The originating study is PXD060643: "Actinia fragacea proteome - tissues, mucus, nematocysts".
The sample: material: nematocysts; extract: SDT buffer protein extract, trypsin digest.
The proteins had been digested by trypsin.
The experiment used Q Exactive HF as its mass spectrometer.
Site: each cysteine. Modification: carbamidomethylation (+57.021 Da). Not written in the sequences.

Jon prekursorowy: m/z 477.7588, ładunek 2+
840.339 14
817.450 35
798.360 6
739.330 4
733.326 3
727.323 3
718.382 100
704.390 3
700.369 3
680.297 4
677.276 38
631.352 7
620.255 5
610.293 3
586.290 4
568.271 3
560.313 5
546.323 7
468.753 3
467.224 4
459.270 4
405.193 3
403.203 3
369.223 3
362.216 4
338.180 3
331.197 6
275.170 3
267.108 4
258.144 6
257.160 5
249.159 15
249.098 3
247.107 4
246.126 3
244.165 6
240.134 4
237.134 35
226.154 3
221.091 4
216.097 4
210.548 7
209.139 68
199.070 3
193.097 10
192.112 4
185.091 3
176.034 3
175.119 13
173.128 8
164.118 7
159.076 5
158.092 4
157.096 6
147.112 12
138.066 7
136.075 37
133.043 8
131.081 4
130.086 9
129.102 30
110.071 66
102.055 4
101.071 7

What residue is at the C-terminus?
Arginine, written R.

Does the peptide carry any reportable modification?
Nope.

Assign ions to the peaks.
  110.071 immonium H
  131.081 SA-CO internal
  158.092 y1-NH3
  159.076 SA internal
  175.119 y1
  209.139 a2
  237.134 b2
  240.134 VSA-H2O internal
  258.144 VSA internal
  468.753 prec-H2O(2+)
  560.313 y5
  631.352 y6
  700.369 y7-H2O
  718.382 y7
  817.450 y8

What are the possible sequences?
HVSASLNAR
Reliability: 99%

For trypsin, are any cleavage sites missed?
No, none.

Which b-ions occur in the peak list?
b2.

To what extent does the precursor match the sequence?
Against the calculated m/z of 477.7594, the error is -1.3 ppm.